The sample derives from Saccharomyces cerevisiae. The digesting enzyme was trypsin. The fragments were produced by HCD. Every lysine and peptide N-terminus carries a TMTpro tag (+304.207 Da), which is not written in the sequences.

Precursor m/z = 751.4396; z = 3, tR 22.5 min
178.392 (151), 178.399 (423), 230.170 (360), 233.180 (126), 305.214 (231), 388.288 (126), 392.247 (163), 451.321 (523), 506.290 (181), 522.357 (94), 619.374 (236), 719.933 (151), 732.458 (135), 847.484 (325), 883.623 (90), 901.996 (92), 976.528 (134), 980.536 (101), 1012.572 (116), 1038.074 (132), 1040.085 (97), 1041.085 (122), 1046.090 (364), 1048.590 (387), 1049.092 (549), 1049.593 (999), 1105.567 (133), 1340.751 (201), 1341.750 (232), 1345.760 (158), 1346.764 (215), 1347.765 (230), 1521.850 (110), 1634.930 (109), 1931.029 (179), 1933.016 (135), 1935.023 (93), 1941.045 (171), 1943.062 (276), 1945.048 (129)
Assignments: [(451.321, "y(1)"), (847.484, "b(5)"), (619.374, "b(3)"), (305.214, "tag ion"), (506.290, "b(2)"), (392.247, "b(1)"), (732.458, "b(4)"), (976.528, "b(6)"), (1105.567, "b(7)"), (883.623, "y(2)")]
Proposed peptide: SNIIDEETYKK, probability 99%
Calculated monoisotopic mass: 2251.2881 Da
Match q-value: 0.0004
Source protein: General negative regulator of transcription subunit 4 (MOT2, P34909)
Neutral mass: 2251.297 Da